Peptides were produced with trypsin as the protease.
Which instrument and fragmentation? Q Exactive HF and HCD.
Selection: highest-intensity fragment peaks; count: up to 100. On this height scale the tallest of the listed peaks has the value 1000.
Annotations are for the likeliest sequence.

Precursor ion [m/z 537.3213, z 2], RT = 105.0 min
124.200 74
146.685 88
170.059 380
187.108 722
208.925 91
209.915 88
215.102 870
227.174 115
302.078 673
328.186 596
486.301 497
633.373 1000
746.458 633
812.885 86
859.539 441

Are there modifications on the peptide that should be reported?
No, none to report.

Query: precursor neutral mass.
1072.628 Da = 2 × (m/z − 1.00728).

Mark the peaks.
486.30 (y4), 633.37 (y5), 746.46 (y6), 859.54 (y7), 215.10 (b2), 328.19 (b3), 187.11 (a2), 227.17 (LL internal)

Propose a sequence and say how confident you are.
* DVLLFPTLR (99%)

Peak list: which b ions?
b2 and b3.

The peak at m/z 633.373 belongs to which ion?
The ion y5 accounts for m/z 633.373: the last 5 residues (FPTLR), charge 1+.